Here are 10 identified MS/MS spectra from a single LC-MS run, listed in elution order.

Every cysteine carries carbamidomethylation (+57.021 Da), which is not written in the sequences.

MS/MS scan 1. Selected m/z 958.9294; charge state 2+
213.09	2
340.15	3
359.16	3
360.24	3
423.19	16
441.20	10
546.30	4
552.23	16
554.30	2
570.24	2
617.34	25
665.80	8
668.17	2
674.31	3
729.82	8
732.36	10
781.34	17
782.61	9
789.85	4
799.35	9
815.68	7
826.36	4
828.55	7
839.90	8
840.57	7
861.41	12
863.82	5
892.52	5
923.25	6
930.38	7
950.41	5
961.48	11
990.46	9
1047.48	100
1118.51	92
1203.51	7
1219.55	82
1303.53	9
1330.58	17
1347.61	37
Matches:
- [-17.0265]-QEVTEQTAGEEDAGEKGR (99%)
Mods: cyclisation to pyroglutamate on the N-terminus | Formula: C76H121N23O35 | Calculated monoisotopic mass: 1915.8395 Da | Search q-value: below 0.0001
Identified fragments:
213.09	2	a2+
340.15	3	b3+
359.16	3	internal TEQ
360.24	3	y3+
423.19	16	b4-H2O+
441.20	10	b4+
546.30	4	y5+
552.23	16	b5-H2O+
554.30	2	unassigned
570.24	2	b5+
617.34	25	y6+
665.80	8	y13-NH3++
668.17	2	unassigned
674.31	3	y13++
729.82	8	y14-H2O++
732.36	10	y7+
781.34	17	b7-H2O+
782.61	9	unassigned
789.85	4	unassigned
799.35	9	b7+
815.68	7	unassigned
826.36	4	unassigned
828.55	7	unassigned
839.90	8	unassigned
840.57	7	unassigned
861.41	12	y8+
863.82	5	unassigned
892.52	5	unassigned
923.25	6	unassigned
930.38	7	unassigned
950.41	5	precursor-NH3++
961.48	11	unassigned
990.46	9	y9+
1047.48	100	y10+
1118.51	92	y11+
1203.51	7	unassigned
1219.55	82	y12+
1303.53	9	unassigned
1330.58	17	y13-NH3+
1347.61	37	y13+

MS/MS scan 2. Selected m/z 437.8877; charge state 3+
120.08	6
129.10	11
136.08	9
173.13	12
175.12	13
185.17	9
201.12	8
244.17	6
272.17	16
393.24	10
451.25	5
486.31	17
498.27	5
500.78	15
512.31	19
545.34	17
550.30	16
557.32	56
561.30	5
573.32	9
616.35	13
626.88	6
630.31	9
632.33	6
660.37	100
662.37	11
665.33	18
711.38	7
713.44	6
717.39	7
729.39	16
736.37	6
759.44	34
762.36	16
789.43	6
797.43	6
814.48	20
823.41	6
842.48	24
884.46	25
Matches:
- THLHSADLFDR (90%)
Mods: none | Formula: C57H86N18O18 | Calculated monoisotopic mass: 1310.6367 Da | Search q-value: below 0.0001
Identified fragments:
120.08	6	imm F
129.10	11	unassigned
136.08	9	unassigned
173.13	12	unassigned
175.12	13	y1+
185.17	9	unassigned
201.12	8	unassigned
244.17	6	unassigned
272.17	16	unassigned
393.24	10	unassigned
451.25	5	unassigned
486.31	17	unassigned
498.27	5	unassigned
500.78	15	unassigned
512.31	19	unassigned
545.34	17	unassigned
550.30	16	y4+
557.32	56	unassigned
561.30	5	unassigned
573.32	9	unassigned
616.35	13	unassigned
626.88	6	unassigned
630.31	9	unassigned
632.33	6	unassigned
660.37	100	unassigned
662.37	11	unassigned
665.33	18	y5+
711.38	7	unassigned
713.44	6	unassigned
717.39	7	unassigned
729.39	16	unassigned
736.37	6	y6+
759.44	34	unassigned
762.36	16	b7+
789.43	6	unassigned
797.43	6	unassigned
814.48	20	unassigned
823.41	6	y7+
842.48	24	unassigned
884.46	25	unassigned

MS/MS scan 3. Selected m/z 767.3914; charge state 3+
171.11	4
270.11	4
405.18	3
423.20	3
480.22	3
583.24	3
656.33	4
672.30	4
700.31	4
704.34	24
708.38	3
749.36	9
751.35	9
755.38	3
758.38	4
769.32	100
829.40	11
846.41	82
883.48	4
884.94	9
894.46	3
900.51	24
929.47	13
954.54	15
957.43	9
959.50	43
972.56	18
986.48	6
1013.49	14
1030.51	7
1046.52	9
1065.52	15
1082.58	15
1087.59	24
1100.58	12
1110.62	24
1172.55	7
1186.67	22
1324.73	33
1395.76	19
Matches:
- VAASNAQEDLDVKLPNSQCIK (90%)
Mods: only the fixed ones | Formula: C96H162N28O35S | Calculated monoisotopic mass: 2299.1478 Da | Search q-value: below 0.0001
Identified fragments:
171.11	4	b2+
270.11	4	unassigned
405.18	3	unassigned
423.20	3	unassigned
480.22	3	unassigned
583.24	3	unassigned
656.33	4	unassigned
672.30	4	unassigned
700.31	4	internal PNSQCI
704.34	24	unassigned
708.38	3	unassigned
749.36	9	y6+
751.35	9	unassigned
755.38	3	unassigned
758.38	4	unassigned
769.32	100	unassigned
829.40	11	unassigned
846.41	82	y7+
883.48	4	unassigned
884.94	9	y15-H2O++
894.46	3	unassigned
900.51	24	unassigned
929.47	13	y16++
954.54	15	unassigned
957.43	9	unassigned
959.50	43	y8+
972.56	18	unassigned
986.48	6	y17++
1013.49	14	unassigned
1030.51	7	unassigned
1046.52	9	unassigned
1065.52	15	y19++
1082.58	15	unassigned
1087.59	24	y9+
1100.58	12	unassigned
1110.62	24	unassigned
1172.55	7	unassigned
1186.67	22	y10+
1324.73	33	unassigned
1395.76	19	unassigned

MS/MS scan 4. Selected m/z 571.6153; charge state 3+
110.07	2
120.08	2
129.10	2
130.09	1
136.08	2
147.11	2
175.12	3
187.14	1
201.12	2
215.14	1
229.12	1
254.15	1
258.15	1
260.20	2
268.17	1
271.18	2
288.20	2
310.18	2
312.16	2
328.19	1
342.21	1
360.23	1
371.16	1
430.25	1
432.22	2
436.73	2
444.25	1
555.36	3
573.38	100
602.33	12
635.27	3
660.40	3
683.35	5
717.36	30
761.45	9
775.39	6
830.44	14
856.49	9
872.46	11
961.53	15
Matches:
- TTESM[+15.9949]SVAETEASILK (90%)
Mods: oxidation on M5 | Formula: C70H121N17O30S | Calculated monoisotopic mass: 1711.8186 Da | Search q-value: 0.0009
Identified fragments:
110.07	2	unassigned
120.08	2	unassigned
129.10	2	y1-H2O+
130.09	1	y1-NH3+
136.08	2	unassigned
147.11	2	y1+
175.12	3	unassigned
187.14	1	y3++
201.12	2	unassigned
215.14	1	unassigned
229.12	1	unassigned
254.15	1	unassigned
258.15	1	unassigned
260.20	2	y2+
268.17	1	unassigned
271.18	2	unassigned
288.20	2	unassigned
310.18	2	unassigned
312.16	2	unassigned
328.19	1	unassigned
342.21	1	unassigned
360.23	1	unassigned
371.16	1	unassigned
430.25	1	unassigned
432.22	2	unassigned
436.73	2	unassigned
444.25	1	unassigned
555.36	3	unassigned
573.38	100	unassigned
602.33	12	unassigned
635.27	3	unassigned
660.40	3	y6+
683.35	5	unassigned
717.36	30	unassigned
761.45	9	y7+
775.39	6	unassigned
830.44	14	unassigned
856.49	9	unassigned
872.46	11	unassigned
961.53	15	y9+

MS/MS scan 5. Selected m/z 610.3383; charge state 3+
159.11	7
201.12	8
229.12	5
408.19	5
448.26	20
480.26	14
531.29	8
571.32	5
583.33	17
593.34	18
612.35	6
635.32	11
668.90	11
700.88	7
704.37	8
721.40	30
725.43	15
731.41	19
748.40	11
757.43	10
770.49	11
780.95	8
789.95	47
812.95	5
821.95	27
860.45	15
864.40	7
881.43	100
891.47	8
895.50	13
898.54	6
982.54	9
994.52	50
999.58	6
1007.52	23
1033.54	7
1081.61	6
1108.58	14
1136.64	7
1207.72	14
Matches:
- SVELTRPQAVLGAVGM[+15.9949]GK (90%)
Mods: oxidation on M16 | Formula: C78H137N23O25S | Calculated monoisotopic mass: 1827.9877 Da | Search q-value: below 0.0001
Identified fragments:
159.11	7	a2+
201.12	8	unassigned
229.12	5	unassigned
408.19	5	y4+
448.26	20	unassigned
480.26	14	unassigned
531.29	8	unassigned
571.32	5	y7-CH4SO+
583.33	17	unassigned
593.34	18	unassigned
612.35	6	unassigned
635.32	11	y7+
668.90	11	unassigned
700.88	7	y14++
704.37	8	unassigned
721.40	30	unassigned
725.43	15	y15-CH4SO++
731.41	19	b15-NH3++
748.40	11	y8+
757.43	10	y15++
770.49	11	unassigned
780.95	8	unassigned
789.95	47	y16-CH4SO++
812.95	5	y16-H2O++
821.95	27	y16++
860.45	15	unassigned
864.40	7	unassigned
881.43	100	unassigned
891.47	8	unassigned
895.50	13	unassigned
898.54	6	unassigned
982.54	9	b9+
994.52	50	unassigned
999.58	6	unassigned
1007.52	23	unassigned
1033.54	7	unassigned
1081.61	6	b10+
1108.58	14	unassigned
1136.64	7	unassigned
1207.72	14	unassigned

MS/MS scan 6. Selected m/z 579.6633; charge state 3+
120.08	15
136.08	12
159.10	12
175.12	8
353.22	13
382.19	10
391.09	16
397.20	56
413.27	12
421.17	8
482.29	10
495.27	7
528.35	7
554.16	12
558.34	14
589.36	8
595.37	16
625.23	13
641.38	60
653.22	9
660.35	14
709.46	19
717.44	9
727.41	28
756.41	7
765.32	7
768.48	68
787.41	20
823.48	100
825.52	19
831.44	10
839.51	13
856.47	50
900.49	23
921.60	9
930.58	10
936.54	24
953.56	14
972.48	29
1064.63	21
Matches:
- SVAAAAAELNAPLAAAVAR (90%)
Mods: none | Formula: C75H129N23O24 | Calculated monoisotopic mass: 1735.9581 Da | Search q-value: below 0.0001
Identified fragments:
120.08	15	unassigned
136.08	12	unassigned
159.10	12	unassigned
175.12	8	y1+
353.22	13	unassigned
382.19	10	unassigned
391.09	16	unassigned
397.20	56	unassigned
413.27	12	unassigned
421.17	8	unassigned
482.29	10	unassigned
495.27	7	unassigned
528.35	7	unassigned
554.16	12	unassigned
558.34	14	y6+
589.36	8	unassigned
595.37	16	unassigned
625.23	13	unassigned
641.38	60	unassigned
653.22	9	unassigned
660.35	14	unassigned
709.46	19	unassigned
717.44	9	unassigned
727.41	28	unassigned
756.41	7	unassigned
765.32	7	unassigned
768.48	68	y8+
787.41	20	unassigned
823.48	100	unassigned
825.52	19	unassigned
831.44	10	unassigned
839.51	13	y9+
856.47	50	unassigned
900.49	23	unassigned
921.60	9	unassigned
930.58	10	unassigned
936.54	24	y10-NH3+
953.56	14	y10+
972.48	29	unassigned
1064.63	21	unassigned

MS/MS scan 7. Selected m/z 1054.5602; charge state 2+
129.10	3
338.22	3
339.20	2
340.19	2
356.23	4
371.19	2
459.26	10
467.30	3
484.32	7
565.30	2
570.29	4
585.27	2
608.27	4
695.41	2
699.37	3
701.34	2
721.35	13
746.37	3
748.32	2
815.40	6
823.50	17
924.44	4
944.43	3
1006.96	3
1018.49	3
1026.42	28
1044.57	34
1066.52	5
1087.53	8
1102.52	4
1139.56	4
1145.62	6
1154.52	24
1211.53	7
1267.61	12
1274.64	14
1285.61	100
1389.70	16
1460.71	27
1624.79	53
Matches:
- KNLKPEIPPFENYYDKL (90%)
Mods: none | Formula: C100H150N22O28 | Calculated monoisotopic mass: 2107.0990 Da | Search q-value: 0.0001
Identified fragments:
129.10	3	unassigned
338.22	3	b3-H2O+
339.20	2	b3-NH3+
340.19	2	internal PEI
356.23	4	b3+
371.19	2	unassigned
459.26	10	unassigned
467.30	3	b4-NH3+
484.32	7	b4+
565.30	2	unassigned
570.29	4	unassigned
585.27	2	internal PPFEN
608.27	4	unassigned
695.41	2	unassigned
699.37	3	unassigned
701.34	2	y5+
721.35	13	unassigned
746.37	3	unassigned
748.32	2	unassigned
815.40	6	y6+
823.50	17	b7+
924.44	4	unassigned
944.43	3	y7+
1006.96	3	unassigned
1018.49	3	unassigned
1026.42	28	unassigned
1044.57	34	unassigned
1066.52	5	unassigned
1087.53	8	unassigned
1102.52	4	unassigned
1139.56	4	unassigned
1145.62	6	unassigned
1154.52	24	unassigned
1211.53	7	unassigned
1267.61	12	y10-H2O+
1274.64	14	unassigned
1285.61	100	y10+
1389.70	16	unassigned
1460.71	27	unassigned
1624.79	53	y13+

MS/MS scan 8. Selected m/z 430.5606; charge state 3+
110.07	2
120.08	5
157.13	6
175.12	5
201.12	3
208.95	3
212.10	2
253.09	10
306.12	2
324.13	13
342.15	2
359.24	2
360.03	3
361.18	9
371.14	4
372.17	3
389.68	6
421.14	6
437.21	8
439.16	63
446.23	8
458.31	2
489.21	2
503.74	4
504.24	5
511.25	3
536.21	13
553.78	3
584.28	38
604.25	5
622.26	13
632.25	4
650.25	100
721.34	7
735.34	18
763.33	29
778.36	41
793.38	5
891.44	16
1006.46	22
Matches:
- ALVDLGHFFDR (99%)
Mods: none | Formula: C60H88N16O16 | Calculated monoisotopic mass: 1288.6564 Da | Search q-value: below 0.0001
Identified fragments:
110.07	2	imm H
120.08	5	imm F
157.13	6	a2+
175.12	5	y1+
201.12	3	unassigned
208.95	3	unassigned
212.10	2	unassigned
253.09	10	unassigned
306.12	2	unassigned
324.13	13	unassigned
342.15	2	internal GHF
359.24	2	unassigned
360.03	3	unassigned
361.18	9	y5++
371.14	4	unassigned
372.17	3	unassigned
389.68	6	y6++
421.14	6	unassigned
437.21	8	y3+
439.16	63	unassigned
446.23	8	y7++
458.31	2	unassigned
489.21	2	unassigned
503.74	4	y8++
504.24	5	y8++ isotope
511.25	3	unassigned
536.21	13	unassigned
553.78	3	unassigned
584.28	38	y4+
604.25	5	unassigned
622.26	13	unassigned
632.25	4	unassigned
650.25	100	unassigned
721.34	7	y5+
735.34	18	unassigned
763.33	29	unassigned
778.36	41	y6+
793.38	5	unassigned
891.44	16	y7+
1006.46	22	y8+

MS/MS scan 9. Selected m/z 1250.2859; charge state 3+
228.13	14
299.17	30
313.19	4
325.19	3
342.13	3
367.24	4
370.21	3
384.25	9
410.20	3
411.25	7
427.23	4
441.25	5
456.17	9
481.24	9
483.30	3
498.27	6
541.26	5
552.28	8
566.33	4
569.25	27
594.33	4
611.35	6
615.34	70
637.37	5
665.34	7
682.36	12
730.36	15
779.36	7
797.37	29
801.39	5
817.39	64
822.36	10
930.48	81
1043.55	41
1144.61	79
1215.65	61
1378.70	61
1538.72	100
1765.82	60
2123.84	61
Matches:
- LNAIQAAPDENLIDFGTAENLCYATLLSDGFHVR (90%)
Mods: only the fixed ones | Formula: C165H254N44O54S | Calculated monoisotopic mass: 3747.8203 Da | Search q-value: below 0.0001
Identified fragments:
228.13	14	b2+
299.17	30	b3+
313.19	4	internal AIQ
325.19	3	unassigned
342.13	3	internal PDE
367.24	4	unassigned
370.21	3	unassigned
384.25	9	unassigned
410.20	3	unassigned
411.25	7	y3+
427.23	4	internal NAIQ
441.25	5	unassigned
456.17	9	unassigned
481.24	9	unassigned
483.30	3	unassigned
498.27	6	unassigned
541.26	5	unassigned
552.28	8	unassigned
566.33	4	unassigned
569.25	27	internal PDENL
594.33	4	b6-NH3+
611.35	6	b6+
615.34	70	y5+
637.37	5	unassigned
665.34	7	unassigned
682.36	12	unassigned
730.36	15	y6+
779.36	7	unassigned
797.37	29	unassigned
801.39	5	unassigned
817.39	64	y7+
822.36	10	unassigned
930.48	81	y8+
1043.55	41	unassigned
1144.61	79	y10+
1215.65	61	y11+
1378.70	61	unassigned
1538.72	100	unassigned
1765.82	60	unassigned
2123.84	61	unassigned

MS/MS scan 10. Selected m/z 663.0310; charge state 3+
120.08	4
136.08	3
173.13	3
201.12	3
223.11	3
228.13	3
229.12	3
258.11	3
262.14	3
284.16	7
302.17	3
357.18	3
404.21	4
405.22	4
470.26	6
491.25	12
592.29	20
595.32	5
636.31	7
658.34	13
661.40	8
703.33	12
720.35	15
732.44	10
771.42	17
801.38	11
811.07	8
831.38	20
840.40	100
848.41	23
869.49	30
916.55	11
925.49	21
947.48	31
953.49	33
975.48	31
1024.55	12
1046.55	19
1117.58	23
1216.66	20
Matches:
- STIVEQIVAVVQQTSAADK (99%)
Mods: none | Formula: C85H147N23O31 | Calculated monoisotopic mass: 1986.0633 Da | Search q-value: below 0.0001
Identified fragments:
120.08	4	unassigned
136.08	3	unassigned
173.13	3	unassigned
201.12	3	internal VE-CO
223.11	3	unassigned
228.13	3	internal VQ
229.12	3	internal VE
258.11	3	internal EQ
262.14	3	y2+
284.16	7	b3-H2O+
302.17	3	b3+
357.18	3	internal VEQ
404.21	4	y4+
405.22	4	unassigned
470.26	6	internal IVEQ
491.25	12	y5+
592.29	20	y6+
595.32	5	unassigned
636.31	7	unassigned
658.34	13	b6+
661.40	8	unassigned
703.33	12	y7-NH3+
720.35	15	y7+
732.44	10	unassigned
771.42	17	b7+
801.38	11	unassigned
811.07	8	unassigned
831.38	20	y8-NH3+
840.40	100	unassigned
848.41	23	y8+
869.49	30	unassigned
916.55	11	unassigned
925.49	21	unassigned
947.48	31	y9+
953.49	33	unassigned
975.48	31	unassigned
1024.55	12	unassigned
1046.55	19	y10+
1117.58	23	y11+
1216.66	20	y12+

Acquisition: The study covers Homo sapiens and Toxoplasma gondii RH. Infected human fibroblasts were lysed in cell lysis buffer. Proteins were stacked on a NuPAGE gel and digested in-gel with trypsin. NanoLC-MS/MS used a 200 cm µPAC column, a 360-min gradient and a Q Exactive HF. Sample details: strain: RH AP2XII-1 mAID / AP2XI-2 mAID; material: infected human foreskin fibroblast cells; genotype: AP2XII-1 and AP2XI-2 conditional double knockdown (auxin-inducible degron); treatment: indole-3-acetic acid (AP2 depletion); time: 48 h; medium: DMEM with 10% fetal bovine serum. The digest was prepared with trypsin. For these measurements the instrument was Q Exactive HF.